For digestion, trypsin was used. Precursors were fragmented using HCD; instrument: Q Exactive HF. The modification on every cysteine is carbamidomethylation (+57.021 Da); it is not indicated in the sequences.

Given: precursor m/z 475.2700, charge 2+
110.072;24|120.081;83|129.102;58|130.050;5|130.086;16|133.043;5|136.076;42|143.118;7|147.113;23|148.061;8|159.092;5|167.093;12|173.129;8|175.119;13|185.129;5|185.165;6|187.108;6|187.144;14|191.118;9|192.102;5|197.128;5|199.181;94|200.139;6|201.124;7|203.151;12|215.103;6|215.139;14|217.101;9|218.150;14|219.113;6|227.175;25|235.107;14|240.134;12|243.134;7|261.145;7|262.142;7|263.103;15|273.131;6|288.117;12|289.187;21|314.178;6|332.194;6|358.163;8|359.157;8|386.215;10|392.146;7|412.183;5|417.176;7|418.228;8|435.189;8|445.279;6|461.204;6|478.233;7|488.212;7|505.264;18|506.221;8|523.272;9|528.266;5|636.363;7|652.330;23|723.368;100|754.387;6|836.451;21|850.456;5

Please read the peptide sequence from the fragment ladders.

The precursor is at m/z 475.2700, its charge is 2+, and its neutral mass is 948.525 Da.

Starting from water plus a proton (19.018), the y series reads from the C-terminus:
y1 147.113: +128.095 = K
y2 218.150: +71.037 = A
y3 289.187: +71.037 = A
y4 418.228: +129.041 = E
y5 505.264: +87.036 = S
y6 652.330: +147.066 = F
y7 723.368: +71.038 = A
y8 836.451: +113.083 = L/I
Step from the last y ion to MH+: 113.08 = L/I

For the b series, read from the N-terminus and start from a proton (1.007):
b2 227.175: +226.168 = perhaps L/I + L/I
b4 445.279: +218.104 = possibly A + F (order not shown)

This spectrum was matched to IIAFSEAAK, which has a computed mass of 948.528 Da. Note that the steps do not separate L from I.

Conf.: high, 99%
Peak annotations: 120.081 -> imm F | 129.102 -> y1-H2O | 130.086 -> y1-NH3 | 147.113 -> y1 | 185.129 -> internal IA | 191.118 -> internal AF-CO | 199.181 -> a2 | 200.139 -> y2-H2O | 201.124 -> y2-NH3 | 218.150 -> y2 | 219.113 -> internal AF | 227.175 -> b2 | 235.107 -> internal FS | 288.117 -> internal SEA | 289.187 -> y3 | 332.194 -> internal IAF | 359.157 -> internal SEAA | 418.228 -> y4 | 435.189 -> internal AFSE | 445.279 -> b4 | 505.264 -> y5 | 652.330 -> y6 | 723.368 -> y7 | 836.451 -> y8